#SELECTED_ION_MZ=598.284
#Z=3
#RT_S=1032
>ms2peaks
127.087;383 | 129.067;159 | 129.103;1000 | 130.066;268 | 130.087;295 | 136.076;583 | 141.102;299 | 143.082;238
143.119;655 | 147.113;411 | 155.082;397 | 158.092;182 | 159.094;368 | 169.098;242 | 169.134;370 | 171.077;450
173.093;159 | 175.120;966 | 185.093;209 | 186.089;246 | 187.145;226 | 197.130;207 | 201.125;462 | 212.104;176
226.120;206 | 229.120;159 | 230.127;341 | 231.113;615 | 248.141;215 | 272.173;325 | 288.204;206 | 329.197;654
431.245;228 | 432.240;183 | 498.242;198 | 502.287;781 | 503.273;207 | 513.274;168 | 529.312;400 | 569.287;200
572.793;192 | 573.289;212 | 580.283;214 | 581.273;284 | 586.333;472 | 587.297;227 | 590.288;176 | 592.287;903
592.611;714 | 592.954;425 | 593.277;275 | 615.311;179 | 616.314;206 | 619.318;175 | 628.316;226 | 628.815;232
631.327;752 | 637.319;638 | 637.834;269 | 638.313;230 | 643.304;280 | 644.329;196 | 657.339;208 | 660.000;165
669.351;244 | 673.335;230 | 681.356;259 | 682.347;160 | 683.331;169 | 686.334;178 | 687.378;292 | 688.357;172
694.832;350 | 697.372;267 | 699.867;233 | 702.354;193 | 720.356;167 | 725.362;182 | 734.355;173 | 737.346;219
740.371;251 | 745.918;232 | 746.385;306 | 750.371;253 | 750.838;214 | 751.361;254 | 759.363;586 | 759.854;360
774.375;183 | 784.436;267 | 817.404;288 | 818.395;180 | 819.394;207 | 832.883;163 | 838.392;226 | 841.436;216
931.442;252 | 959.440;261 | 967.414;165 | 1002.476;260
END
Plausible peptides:
1. QFEDEK(me)ANWEAQQR - 80%
2. QFEDE(me)KANWEAQQR - 5%
Localization is not certain.
Taxon: Homo sapiens
Ions assigned (first sequence): y1-NH3 (158.092) | immonium W (159.094) | y1 (175.120) | a2 (248.141) | y3 (431.245) | y9 2+ (572.793) | y9 2+ M+1 (573.289) | precursor-H2O 3+ (592.287) | precursor-NH3 3+ (592.611) | y10-H2O 2+ (628.316) | y10-NH3 2+ (628.815) | y5 (631.327) | y10 2+ (637.319) | y11 2+ (694.832) | y12-NH3 2+ (750.838) | y12 2+ (759.363) | y6 (817.404) | y13 2+ (832.883) | y7 (931.442) | y8 (1002.476)

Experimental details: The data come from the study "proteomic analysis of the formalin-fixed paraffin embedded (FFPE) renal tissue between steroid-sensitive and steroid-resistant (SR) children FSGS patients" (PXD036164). In terms of species, the sample is from Homo sapiens. Experimental condition: material: kidney biopsy, formalin-fixed paraffin-embedded; clinical group: focal segmental glomerulosclerosis (children). Peptides were produced with trypsin as the protease. Peptides were fragmented with HCD and the spectra were recorded on Q Exactive HF.